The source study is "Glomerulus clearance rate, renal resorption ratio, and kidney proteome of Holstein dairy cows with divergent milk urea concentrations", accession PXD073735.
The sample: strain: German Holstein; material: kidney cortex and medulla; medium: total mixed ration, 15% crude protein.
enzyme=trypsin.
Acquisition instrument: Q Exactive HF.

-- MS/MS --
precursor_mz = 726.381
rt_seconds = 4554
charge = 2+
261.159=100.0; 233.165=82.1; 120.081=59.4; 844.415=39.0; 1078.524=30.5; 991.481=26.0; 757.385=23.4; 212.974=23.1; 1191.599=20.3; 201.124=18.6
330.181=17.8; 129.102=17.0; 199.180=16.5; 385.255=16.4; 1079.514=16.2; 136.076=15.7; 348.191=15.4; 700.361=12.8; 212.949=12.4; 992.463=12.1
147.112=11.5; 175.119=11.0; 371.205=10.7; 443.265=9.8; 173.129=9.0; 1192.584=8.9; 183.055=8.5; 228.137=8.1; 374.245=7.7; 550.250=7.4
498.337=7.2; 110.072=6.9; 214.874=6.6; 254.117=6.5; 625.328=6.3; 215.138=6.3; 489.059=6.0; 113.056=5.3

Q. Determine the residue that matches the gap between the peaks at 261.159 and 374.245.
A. Measured gap 113.086 versus residue mass 113.084: a match to leucine or isoleucine (L/I).

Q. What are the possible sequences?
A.
#1 LFLSFSGPDVQNK	0.99

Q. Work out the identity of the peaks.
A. 147.112 = y(1) | 700.361 = y(6) | 757.385 = y(7) | 844.415 = y(8) | 991.481 = y(9) | 1078.524 = y(10) | 261.159 = b(2) | 374.245 = b(3) | 1191.599 = b(11) | 129.102 = y(1)-H2O | 371.205 = y(3)-H2O | 443.265 = b(4)-H2O | 233.165 = a(2) | 173.129 = LS-CO internal | 201.124 = LS internal | 330.181 = FLS-H2O internal | 348.191 = FLS internal | 120.081 = Imm-F